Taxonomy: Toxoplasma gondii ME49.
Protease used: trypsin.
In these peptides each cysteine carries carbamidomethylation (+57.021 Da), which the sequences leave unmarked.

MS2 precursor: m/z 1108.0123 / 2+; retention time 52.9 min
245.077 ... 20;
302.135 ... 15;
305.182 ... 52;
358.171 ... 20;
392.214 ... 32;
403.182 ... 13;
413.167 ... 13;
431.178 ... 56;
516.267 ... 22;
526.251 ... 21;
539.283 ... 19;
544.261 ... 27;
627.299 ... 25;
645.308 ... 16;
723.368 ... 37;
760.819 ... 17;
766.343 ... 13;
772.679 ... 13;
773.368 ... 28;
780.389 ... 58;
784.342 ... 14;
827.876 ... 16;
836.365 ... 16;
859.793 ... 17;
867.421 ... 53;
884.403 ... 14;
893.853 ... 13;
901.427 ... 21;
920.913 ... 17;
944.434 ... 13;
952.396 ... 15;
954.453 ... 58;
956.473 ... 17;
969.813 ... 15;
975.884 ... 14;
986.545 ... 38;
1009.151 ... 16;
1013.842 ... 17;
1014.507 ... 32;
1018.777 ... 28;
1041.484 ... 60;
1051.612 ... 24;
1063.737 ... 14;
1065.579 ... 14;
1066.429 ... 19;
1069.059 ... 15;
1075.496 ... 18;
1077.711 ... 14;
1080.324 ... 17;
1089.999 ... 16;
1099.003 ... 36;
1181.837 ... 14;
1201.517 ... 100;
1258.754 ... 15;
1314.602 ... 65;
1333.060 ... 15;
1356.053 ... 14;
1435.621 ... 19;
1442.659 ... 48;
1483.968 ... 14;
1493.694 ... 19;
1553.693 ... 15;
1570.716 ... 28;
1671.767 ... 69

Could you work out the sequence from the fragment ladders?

The precursor ion at m/z 1108.0123 carries charge 2+, so its neutral mass is 2214.010 Da.

y ladder, read from the C-terminal end, beginning with water plus a proton (19.018):
y ion 305.182: +286.164 = an unassigned stretch
y ion 392.214: +87.032 = S
y ion 539.283: +147.069 = F
y ion 723.368: +184.085 = a gap consistent with P + S
y ion 780.389: +57.021 = G
y ion 867.421: +87.032 = S
y ion 954.453: +87.032 = S
y ion 1041.484: +87.031 = S
y ion 1201.517: +160.033 = C(+57.02)
y ion 1314.602: +113.085 = L/I
y ion 1442.659: +128.057 = Q
y ion 1570.716: +128.057 = Q
y ion 1671.767: +101.051 = T
The whole peptide (MH+) lies 543.25 above the last y ion, matching an unassigned stretch

b fragments, read from the N-terminus, starting with one proton (1.007):
b ion 302.135: +301.128 = an unassigned stretch
b ion 431.178: +129.043 = E
b ion 544.261: +113.083 = L/I
b ion 645.308: +101.047 = T
b ion 773.368: +128.060 = Q
b ion 901.427: +128.059 = Q
b ion 1014.507: +113.080 = L/I

So far the sequence reads [301.128 Da]ELTQQLCSSSG[184.085 Da]FS[286.164 Da], with masses in place of the unread parts. Leu and Ile weigh the same, so both are written L.

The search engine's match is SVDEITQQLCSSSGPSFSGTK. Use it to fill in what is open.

Gap 301.128 -> SVD (301.127)
Gap 184.085 -> PS (184.085)
Gap 286.164 -> GTK (286.164)
Total: 2214.011 Da calculated, 2214.010 Da from the precursor.

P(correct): 99%
Fragment ions: y3 at 305.18, y4 at 392.21, y5 at 539.28, y7 at 723.37, y8 at 780.39, y9 at 867.42, y10 at 954.45, y11 at 1041.48, y12 at 1201.52, y13 at 1314.60, y14 at 1442.66, y15 at 1570.72, y16 at 1671.77, b3 at 302.14, b4 at 431.18, b5 at 544.26, b6 at 645.31, b7 at 773.37, b8 at 901.43, b9 at 1014.51, y15-17 at 1553.69, y16-17^2 at 827.88, b4-18 at 413.17, b5-18 at 526.25, b6-18 at 627.30, b8-17 at 884.40, a4 at 403.18, a5 at 516.27, parent-18^2 at 1099.00, int(DE) at 245.08, int(TQQ) at 358.17